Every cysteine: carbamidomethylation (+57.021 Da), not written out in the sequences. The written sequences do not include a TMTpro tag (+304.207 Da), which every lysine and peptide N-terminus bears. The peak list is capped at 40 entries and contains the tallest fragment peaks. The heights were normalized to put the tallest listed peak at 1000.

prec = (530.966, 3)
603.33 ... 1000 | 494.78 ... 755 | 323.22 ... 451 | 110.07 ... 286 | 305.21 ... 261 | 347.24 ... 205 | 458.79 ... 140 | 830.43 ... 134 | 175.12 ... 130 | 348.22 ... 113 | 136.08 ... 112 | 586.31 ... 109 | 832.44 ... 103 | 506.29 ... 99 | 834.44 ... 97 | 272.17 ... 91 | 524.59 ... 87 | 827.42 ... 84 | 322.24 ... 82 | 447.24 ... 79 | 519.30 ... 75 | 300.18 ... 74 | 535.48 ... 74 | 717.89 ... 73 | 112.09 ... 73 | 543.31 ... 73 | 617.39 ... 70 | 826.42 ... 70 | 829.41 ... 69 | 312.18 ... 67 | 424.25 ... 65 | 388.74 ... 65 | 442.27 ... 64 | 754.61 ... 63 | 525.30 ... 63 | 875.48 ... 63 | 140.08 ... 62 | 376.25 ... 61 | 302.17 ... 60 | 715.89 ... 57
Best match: AMIRPDPPHPR (high)
Mods: only the fixed ones
Formula: C64[13C]7H116N20[15N]2O17S
Monoisotopic mass: 1589.8785 Da
Explained intensity: 53%
Precursor neutral mass: 1589.876 Da
Termini: one end was not made by the enzyme
Peak identities:
110.07 → imm(H)
112.09 → imm(R-NH3)
175.12 → y1
272.17 → y2
302.17 → y5^2
305.21 → whole tag
376.25 → b1
388.74 → b4^2
494.78 → b6^2
506.29 → y4
543.31 → b7^2
586.31 → y5-NH3
603.33 → y5

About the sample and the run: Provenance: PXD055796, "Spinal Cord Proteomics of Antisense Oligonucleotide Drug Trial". In terms of species, the sample is from Homo sapiens. Sample details: run type: fraction series; material: spinal cord tissue; extract: high-pH reversed-phase peptide fraction; fraction: 87. Digested with trypsin. These are HCD spectra acquired on Orbitrap Astral.